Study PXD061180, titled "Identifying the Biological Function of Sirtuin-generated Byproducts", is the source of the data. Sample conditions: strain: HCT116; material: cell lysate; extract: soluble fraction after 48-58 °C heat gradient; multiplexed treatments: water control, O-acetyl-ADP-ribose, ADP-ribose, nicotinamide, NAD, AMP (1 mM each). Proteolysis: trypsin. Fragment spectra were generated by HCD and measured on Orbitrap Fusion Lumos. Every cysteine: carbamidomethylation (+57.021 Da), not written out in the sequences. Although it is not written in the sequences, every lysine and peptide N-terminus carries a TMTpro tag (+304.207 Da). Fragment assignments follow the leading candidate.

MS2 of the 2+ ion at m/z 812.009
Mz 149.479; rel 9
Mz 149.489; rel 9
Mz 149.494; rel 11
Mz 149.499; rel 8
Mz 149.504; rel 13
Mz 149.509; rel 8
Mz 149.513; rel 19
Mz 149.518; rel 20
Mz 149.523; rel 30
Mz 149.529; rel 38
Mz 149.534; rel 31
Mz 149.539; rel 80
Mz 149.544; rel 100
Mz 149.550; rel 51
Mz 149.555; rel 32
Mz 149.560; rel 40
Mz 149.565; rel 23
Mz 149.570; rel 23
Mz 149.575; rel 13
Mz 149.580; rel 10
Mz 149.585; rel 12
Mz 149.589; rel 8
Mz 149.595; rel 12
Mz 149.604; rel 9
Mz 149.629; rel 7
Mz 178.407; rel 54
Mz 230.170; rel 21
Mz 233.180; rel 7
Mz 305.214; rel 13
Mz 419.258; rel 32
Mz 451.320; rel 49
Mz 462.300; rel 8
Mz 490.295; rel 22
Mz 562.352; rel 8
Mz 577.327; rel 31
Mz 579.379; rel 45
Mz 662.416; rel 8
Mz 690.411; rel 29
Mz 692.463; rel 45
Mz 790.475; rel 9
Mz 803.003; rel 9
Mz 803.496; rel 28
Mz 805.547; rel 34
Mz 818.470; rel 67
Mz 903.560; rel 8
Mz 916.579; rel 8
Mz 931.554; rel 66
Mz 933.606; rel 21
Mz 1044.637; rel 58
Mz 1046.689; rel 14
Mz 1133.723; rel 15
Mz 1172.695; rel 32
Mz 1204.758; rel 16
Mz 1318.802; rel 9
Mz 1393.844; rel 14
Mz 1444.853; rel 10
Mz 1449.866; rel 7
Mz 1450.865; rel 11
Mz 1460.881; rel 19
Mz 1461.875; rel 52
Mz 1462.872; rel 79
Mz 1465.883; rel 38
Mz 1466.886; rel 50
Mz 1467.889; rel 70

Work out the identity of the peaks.
* 305.21 = tag ion
* 419.26 = b1
* 451.32 = y1
* 462.30 = a2
* 490.30 = b2
* 562.35 = y2-NH3
* 577.33 = b3
* 579.38 = y2
* 662.42 = a4
* 690.41 = b4
* 692.46 = y3
* 790.48 = a5
* 803.00 = prec-H2O(2+)
* 803.50 = prec-NH3(2+)
* 805.55 = y4
* 818.47 = b5
* 903.56 = a6
* 916.58 = y5-NH3
* 931.55 = b6
* 933.61 = y5
* 1044.64 = b7
* 1046.69 = y6
* 1133.72 = y7
* 1172.70 = b8
* 1204.76 = y8

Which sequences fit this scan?
1. NASLQLLQK (confidence 0.99)

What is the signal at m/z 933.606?
Ion y5 is the peak at m/z 933.606: the last 5 residues (QLLQK), charge 1+.

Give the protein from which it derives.
Pleckstrin homology-like domain family B member 1 (PHLDB1, Q86UU1), residues 874 to 882.

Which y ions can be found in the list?
y1, y2, y3, y4, y5, y6, y7 and y8.

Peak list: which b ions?
b1, b2, b3, b4, b5, b6, b7 and b8.